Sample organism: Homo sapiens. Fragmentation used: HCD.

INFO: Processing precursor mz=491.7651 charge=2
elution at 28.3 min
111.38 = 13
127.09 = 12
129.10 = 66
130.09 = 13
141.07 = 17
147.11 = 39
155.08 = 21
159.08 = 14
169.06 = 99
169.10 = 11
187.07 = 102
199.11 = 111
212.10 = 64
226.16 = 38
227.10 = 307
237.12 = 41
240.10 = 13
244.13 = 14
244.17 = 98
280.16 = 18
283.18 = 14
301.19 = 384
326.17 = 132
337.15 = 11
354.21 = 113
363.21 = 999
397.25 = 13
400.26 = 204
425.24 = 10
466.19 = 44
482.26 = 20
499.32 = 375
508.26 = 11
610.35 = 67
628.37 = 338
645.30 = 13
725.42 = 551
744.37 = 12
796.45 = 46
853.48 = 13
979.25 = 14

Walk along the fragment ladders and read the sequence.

With a charge of 2+, the precursor at m/z 491.7651 amounts to 981.516 Da as a neutral molecule.

For the y series, read from the C-terminus and start from water plus a proton (19.018):
y1 147.11: +128.09 = K
y2 244.17: +97.06 = P
y3 301.19: +57.02 = G
y4 400.26: +99.07 = V
y5 499.32: +99.06 = V
y6 628.37: +129.05 = E
y7 725.42: +97.05 = P
y8 796.45: +71.03 = A
y9 853.48: +57.03 = G
Delta (MH+ - last y): 129.04 = E

Matched to EGAPEVVGPK, 981.513 Da calc.

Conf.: 99%
Peak identities:
147.11: y1
244.17: y2
301.19: y3
400.26: y4
499.32: y5
628.37: y6
725.42: y7
363.21: y7^2
796.45: y8
853.48: y9
187.07: b2
129.10: y1-H2O
130.09: y1-NH3
226.16: y2-H2O
283.18: y3-H2O
610.35: y6-H2O
354.21: y7-H2O^2
169.06: b2-H2O
240.10: b3-H2O
337.15: b4-H2O
466.19: b5-H2O
159.08: a2
127.09: int GP-CO
155.08: int GP
169.10: int AP
199.11: int PE-CO
227.10: int PE
326.17: int PEV
425.24: int PEVV
482.26: int PEVVG